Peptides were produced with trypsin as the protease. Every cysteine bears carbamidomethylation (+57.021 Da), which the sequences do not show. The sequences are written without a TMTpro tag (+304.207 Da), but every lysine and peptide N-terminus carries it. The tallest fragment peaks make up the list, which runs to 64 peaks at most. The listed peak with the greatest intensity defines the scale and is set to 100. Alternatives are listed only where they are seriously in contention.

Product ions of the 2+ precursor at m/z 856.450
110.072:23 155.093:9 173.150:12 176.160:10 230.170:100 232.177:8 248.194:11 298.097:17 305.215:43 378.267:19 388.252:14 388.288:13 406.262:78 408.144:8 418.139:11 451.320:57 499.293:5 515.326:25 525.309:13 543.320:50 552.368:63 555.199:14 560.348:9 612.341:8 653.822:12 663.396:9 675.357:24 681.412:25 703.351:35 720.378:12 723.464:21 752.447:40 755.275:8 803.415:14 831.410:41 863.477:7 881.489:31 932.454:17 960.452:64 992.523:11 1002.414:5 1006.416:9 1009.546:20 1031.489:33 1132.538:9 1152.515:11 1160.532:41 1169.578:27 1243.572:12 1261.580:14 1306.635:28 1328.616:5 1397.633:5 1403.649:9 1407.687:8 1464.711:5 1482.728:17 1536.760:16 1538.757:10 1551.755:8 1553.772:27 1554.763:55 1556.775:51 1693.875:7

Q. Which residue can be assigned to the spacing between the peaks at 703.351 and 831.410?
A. Between the peaks lies a gap of 128.059, matching glutamine (Q), for which the residue mass is 128.059.

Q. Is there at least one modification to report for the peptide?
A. Modifications to report: none.

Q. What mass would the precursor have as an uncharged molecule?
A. Mass (neutral) 1710.885 Da, computed as (m/z − 1.00728) × 2.

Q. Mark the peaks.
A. immonium H 110.072 | internal HC 298.097 | whole tag 305.215 | a1 378.267 | b1 406.262 | internal CQE 418.139 | y1 451.320 | a2 515.326 | b2-H2O 525.309 | b2 543.320 | y2 552.368 | internal HCQE 555.199 | y8++ 653.822 | y3-H2O 663.396 | a3 675.357 | y3 681.412 | b3 703.351 | y4 752.447 | a4 803.415 | b4 831.410 | y5-H2O 863.477 | y5 881.489 | a5 932.454 | b5 960.452 | y6-NH3 992.523 | y6 1009.546 | b6 1031.489 | a7 1132.538 | b7 1160.532 | y7 1169.578 | b8-H2O 1243.572 | b8 1261.580 | y8 1306.635

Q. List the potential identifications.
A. THCQEAETK (very high)

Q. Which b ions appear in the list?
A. b1, b2, b3, b4, b5, b6, b7 and b8.

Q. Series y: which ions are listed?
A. y1, y2, y3, y4, y5, y6, y7 and y8.

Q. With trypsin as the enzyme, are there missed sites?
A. No missed sites.